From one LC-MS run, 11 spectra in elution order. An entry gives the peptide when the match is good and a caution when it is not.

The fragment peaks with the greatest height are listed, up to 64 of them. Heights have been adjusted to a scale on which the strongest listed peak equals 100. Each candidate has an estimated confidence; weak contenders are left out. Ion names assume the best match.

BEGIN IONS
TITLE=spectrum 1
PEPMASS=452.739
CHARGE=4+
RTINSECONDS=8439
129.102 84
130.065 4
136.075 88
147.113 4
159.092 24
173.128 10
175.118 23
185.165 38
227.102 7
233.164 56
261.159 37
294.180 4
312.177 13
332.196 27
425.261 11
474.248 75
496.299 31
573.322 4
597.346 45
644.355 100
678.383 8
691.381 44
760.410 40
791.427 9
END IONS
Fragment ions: 175.118 -> y1 | 312.177 -> y2 | 425.261 -> y3 | 496.299 -> y4 | 597.346 -> y5 | 760.410 -> y6 | 136.075 -> imm(Y) | 159.092 -> imm(W)
Possible sequences: {"YKPGTWNSLYTAIHR via the M+1 peak": 0.90}
Formula: C84H123N23O22 | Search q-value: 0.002 | Protein: Uncharacterized protein (PP_5651, A0A140FWK1) | Residues the ladder does not order: Y1-L9

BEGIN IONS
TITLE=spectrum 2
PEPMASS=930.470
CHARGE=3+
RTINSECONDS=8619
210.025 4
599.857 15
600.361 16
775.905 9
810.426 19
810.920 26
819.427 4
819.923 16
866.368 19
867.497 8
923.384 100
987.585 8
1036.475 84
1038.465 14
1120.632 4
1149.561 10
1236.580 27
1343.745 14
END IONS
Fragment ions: 866.368 -> y7 | 923.384 -> y8 | 1036.475 -> y9 | 1149.561 -> y10 | 1236.580 -> y11 | 1120.632 -> b10 | 775.905 -> b15++ | 819.427 -> b16++ | 810.426 -> b16-H2O++ | 810.920 -> b16-NH3++ | 819.923 -> b16++ M+1
Possible sequences: {"LVHDLSEKVVSASNASIIGSEEQSMR via the M+3 peak": 0.55, "none of these": 0.45}

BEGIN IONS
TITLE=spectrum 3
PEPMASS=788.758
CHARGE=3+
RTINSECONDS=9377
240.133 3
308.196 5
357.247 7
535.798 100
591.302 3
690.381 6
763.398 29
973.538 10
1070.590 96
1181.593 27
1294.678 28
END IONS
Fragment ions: 763.398 -> y7 | 973.538 -> y9 | 1070.590 -> y10 | 535.798 -> y10++ | 1181.593 -> b15 | 591.302 -> b15++ | 1294.678 -> b16 | 240.133 -> b5-H2O++ | 308.196 -> internal IPP
Possible sequences: {"AKEAPAAAGATGGAGIPPIPAVDFSK": 0.30, "DLLHSASRVLTVSNAFAEIYR via the M+2 peak": 0.10, "none of these": 0.60}

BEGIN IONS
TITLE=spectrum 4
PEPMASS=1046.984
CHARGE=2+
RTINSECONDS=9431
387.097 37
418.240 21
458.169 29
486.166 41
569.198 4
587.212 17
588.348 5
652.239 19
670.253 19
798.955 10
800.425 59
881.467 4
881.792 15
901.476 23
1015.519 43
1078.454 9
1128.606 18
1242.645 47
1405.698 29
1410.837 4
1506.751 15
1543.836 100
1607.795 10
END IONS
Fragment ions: 418.240 -> y4 | 588.348 -> y6 | 800.425 -> y8 | 901.476 -> y9 | 1015.519 -> y10 | 1128.606 -> y11 | 1242.645 -> y12 | 1405.698 -> y13 | 1506.751 -> y14 | 1607.795 -> y15 | 387.097 -> b4 | 486.166 -> b5 | 587.212 -> b6 | 1078.454 -> b10 | 569.198 -> b6-H2O | 670.253 -> b7-H2O | 458.169 -> a5
Possible sequences: {"C(+39.99)ADGVTTYNLNTPDAVAATR": 0.70, "none of these": 0.30}

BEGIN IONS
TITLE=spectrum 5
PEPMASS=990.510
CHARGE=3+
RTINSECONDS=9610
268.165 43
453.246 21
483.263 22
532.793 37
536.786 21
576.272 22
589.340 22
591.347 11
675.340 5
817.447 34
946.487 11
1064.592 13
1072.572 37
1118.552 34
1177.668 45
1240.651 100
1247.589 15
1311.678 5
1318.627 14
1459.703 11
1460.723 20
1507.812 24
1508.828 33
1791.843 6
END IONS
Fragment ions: 576.272 -> y5 | 675.340 -> y6 | 946.487 -> y9 | 1118.552 -> y11 | 1247.589 -> y12 | 1318.627 -> y13 | 1791.843 -> y18 | 483.263 -> b9++ | 1064.592 -> b10 | 532.793 -> b10++ | 1177.668 -> b11 | 589.340 -> b11++ | 1240.651 -> b25++ | 817.447 -> b16-NH3++
Possible sequences: {"TATVDRAHLVLPAASFAEGDGTLVSQEGR via the M+1 peak": 0.90}
Formula: C127H206N38O44 | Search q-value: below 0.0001 | Protein: NADH-quinone oxidoreductase subunit G (nuoG, Q88FH2) | Residues the ladder does not order: T1-L9, P12-F16, G19-D20, G21-L23, Q26-R29

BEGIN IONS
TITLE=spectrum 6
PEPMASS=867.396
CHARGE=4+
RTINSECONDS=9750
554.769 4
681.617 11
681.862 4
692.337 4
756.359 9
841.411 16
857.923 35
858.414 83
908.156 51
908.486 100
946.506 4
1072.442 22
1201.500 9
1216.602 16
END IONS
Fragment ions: 1072.442 -> y8 | 1201.500 -> y9 | 554.769 -> b10++ | 692.337 -> b12++ | 756.359 -> b14++ | 841.411 -> b16++
Possible sequences: {"VLDTHERDAAFQAGLGYYQQEGDYDFHYR via the M+2 peak": 0.60, "none of these": 0.40}

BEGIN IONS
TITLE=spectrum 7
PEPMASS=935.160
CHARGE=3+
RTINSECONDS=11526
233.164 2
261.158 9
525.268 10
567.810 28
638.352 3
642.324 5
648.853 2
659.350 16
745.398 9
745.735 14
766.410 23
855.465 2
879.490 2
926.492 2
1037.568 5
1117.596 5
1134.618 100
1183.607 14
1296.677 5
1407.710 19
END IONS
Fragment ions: 766.410 -> y7 | 879.490 -> y8 | 1037.568 -> y10 | 1134.618 -> y11 | 567.810 -> y11++ | 1407.710 -> y14 | 261.158 -> b2 | 659.350 -> b6 | 855.465 -> b8 | 926.492 -> b9 | 1183.607 -> b11 | 1296.677 -> b12 | 1117.596 -> y11-NH3 | 642.324 -> b6-NH3 | 233.164 -> a2 | 525.268 -> internal PVAEQ | 638.352 -> internal PVAEQL
Possible sequences: {"LFVNGQPVAEQLVGSEPGTLGSAQLYK via the M+1 peak": 0.90}
Formula: C126H200N32O40 | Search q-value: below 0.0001 | Protein: Signal peptidase I (lepB, Q88MY6) | Residues the ladder does not order: L1-F2, V3-Q6, P7-V8, E10-Q11, G14-E16, G18-T19, G21-K27

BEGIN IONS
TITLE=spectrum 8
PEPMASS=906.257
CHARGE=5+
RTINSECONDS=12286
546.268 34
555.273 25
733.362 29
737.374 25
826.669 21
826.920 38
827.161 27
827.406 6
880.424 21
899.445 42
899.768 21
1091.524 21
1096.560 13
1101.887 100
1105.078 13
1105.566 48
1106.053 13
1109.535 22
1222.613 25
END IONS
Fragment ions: 1101.887 -> y30+++ | 733.362 -> b6 | 880.424 -> b7 | 1109.535 -> b9 | 555.273 -> b9++ | 1222.613 -> b10 | 737.374 -> y7-H2O | 1091.524 -> b9-H2O | 546.268 -> b9-H2O++
Possible sequences: {"RLDANYFQTLPYLQNFNEGKGTHLETVVGVHVEPFGGYSK via the M+2 peak": 0.45, "RLDANYFQTLPYLQN(+0.98)FNEGKGTHLETVVGVHVEPFGGYSK via the M+1 peak": 0.05, "RLDANYFQTLPYLQNFN(+0.98)EGKGTHLETVVGVHVEPFGGYSK via the M+1 peak": 0.05, "none of these": 0.45}

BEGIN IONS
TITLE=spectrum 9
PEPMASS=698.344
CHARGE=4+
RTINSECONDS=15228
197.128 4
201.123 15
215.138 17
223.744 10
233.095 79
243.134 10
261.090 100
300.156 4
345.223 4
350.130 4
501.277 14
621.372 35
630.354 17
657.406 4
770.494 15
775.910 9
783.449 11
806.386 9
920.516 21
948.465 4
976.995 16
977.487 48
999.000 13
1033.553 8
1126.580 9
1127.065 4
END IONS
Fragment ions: 621.372 -> y5 | 920.516 -> y8 | 977.487 -> y17++ | 1127.065 -> y20++ | 261.090 -> b2 | 233.095 -> a2 | 201.123 -> internal SL | 215.138 -> internal EL-CO | 243.134 -> internal EL | 300.156 -> internal DAI
Possible sequences: {"MELYDAIGYHAFEQ(+0.98)SLDALFAQKK via the M+1 peak": 0.35, "MELYDAIGYHAFEQSLDALFAQKK via the M+2 peak": 0.25, "none of these": 0.40}

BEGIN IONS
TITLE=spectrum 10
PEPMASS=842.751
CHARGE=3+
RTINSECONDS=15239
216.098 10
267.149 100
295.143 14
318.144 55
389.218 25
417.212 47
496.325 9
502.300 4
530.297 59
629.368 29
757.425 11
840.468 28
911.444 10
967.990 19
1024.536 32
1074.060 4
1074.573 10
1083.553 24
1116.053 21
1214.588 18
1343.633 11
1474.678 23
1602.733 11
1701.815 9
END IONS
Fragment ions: 496.325 -> y4 | 840.468 -> y7 | 1083.553 -> y9 | 1214.588 -> y10 | 1343.633 -> y11 | 1474.678 -> y12 | 1602.733 -> y13 | 1701.815 -> y14 | 1116.053 -> y19++ | 295.143 -> b2 | 267.149 -> a2 | 318.144 -> internal PGY | 417.212 -> internal PGYV | 530.297 -> internal PGYVL | 629.368 -> internal PGYVLV
Possible sequences: {"FFPGYVLVQMEMNEGTWHLVK via the M+1 peak": 0.90}
Formula: C119H173N27O30S2 | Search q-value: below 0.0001 | Protein: Transcription termination/antitermination protein NusG (nusG, Q88QP6) | Residues the ladder does not order: P3-L7, N13-E14, G15-W17, H18-K21

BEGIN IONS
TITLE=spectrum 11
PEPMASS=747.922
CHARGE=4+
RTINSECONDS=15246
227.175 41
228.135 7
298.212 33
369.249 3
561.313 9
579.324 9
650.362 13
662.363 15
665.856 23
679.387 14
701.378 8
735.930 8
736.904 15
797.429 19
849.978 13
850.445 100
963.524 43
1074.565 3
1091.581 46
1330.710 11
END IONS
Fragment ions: 561.313 -> y4 | 662.363 -> y5 | 850.445 -> y7 | 963.524 -> y8 | 1091.581 -> y9 | 227.175 -> b2 | 298.212 -> b3 | 369.249 -> b4 | 679.387 -> b13++ | 735.930 -> b14++ | 849.978 -> b16++ | 1074.565 -> y9-NH3 | 228.135 -> internal VQ
Possible sequences: {"LLAAPVQHLQGTQLLDVVQLTSTSLWR via the M+1 peak": 0.90}
Formula: C135H223N37O39 | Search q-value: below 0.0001 | Protein: Diguanylate cyclase (PP_4959, Q88D68) | Residues the ladder does not order: P5-Q13, L15-D16, T21-S22, S24-R27

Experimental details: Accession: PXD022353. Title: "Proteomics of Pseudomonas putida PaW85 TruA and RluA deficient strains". Species sampled: Pseudomonas putida KT2440. Sample details: strain: PaW85 (KT2440 isogenic); material: whole cells; genotype: truA deletion; medium: M9 glucose + casamino acids; time: mid-log phase. The peptides come from proteins digested with trypsin. For these measurements the instrument was LTQ Orbitrap XL.